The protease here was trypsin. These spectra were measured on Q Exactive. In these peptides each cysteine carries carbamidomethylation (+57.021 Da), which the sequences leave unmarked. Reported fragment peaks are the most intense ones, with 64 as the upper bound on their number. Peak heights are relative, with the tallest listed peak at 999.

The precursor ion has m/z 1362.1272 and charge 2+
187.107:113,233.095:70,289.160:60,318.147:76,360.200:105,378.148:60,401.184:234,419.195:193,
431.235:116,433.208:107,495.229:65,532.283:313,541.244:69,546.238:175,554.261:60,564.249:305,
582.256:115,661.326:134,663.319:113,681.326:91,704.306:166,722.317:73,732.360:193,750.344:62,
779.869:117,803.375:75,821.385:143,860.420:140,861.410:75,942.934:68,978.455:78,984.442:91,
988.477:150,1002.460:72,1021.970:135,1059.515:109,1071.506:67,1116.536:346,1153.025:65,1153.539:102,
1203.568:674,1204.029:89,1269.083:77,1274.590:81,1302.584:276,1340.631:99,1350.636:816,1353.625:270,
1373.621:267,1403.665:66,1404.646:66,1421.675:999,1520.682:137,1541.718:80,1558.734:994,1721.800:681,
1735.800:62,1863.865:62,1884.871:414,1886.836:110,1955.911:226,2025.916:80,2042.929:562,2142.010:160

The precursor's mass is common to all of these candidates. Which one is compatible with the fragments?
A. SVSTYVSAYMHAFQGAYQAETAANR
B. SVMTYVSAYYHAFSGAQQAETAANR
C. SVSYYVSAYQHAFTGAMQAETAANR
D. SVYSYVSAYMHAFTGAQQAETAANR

Answer: B
Matched fragment ions of the b and y series: 10 for A, 36 for B, 10 for C and 14 for D.

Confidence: almost certain, 99%
Peak identities: 289.160 = y2; 360.200 = y3; 431.235 = y4; 532.283 = y5; 661.326 = y6; 732.360 = y7; 860.420 = y8; 988.477 = y9; 1059.515 = y10; 1116.536 = y11; 1203.568 = y12; 1350.636 = y13; 1421.675 = y14; 1558.734 = y15; 779.869 = y15^2+; 1721.800 = y16; 861.410 = y16^2+; 1884.871 = y17; 942.934 = y17^2+; 1955.911 = y18; 978.455 = y18^2+; 2042.929 = y19; 1021.970 = y19^2+; 2142.010 = y20; 1071.506 = y20^2+; 1153.025 = y21^2+; 1269.083 = y23^2+; 187.107 = b2; 318.147 = b3; 419.195 = b4; 582.256 = b5; 681.326 = b6; 1002.460 = b9; 1302.584 = b11; 1373.621 = b12; 1520.682 = b13; 1403.665 = y14-18; 1404.646 = y14-17; 1541.718 = y15-17; 2025.916 = y19-17; 401.184 = b4-18; 564.249 = b5-18; 663.319 = b6-18; 750.344 = b7-18; 821.385 = b8-18; 984.442 = b9-18; 554.261 = a5; 1274.590 = a11; 1353.625 = precursor-17^2+; 233.095 = int(MT); 495.229 = int(VMTY)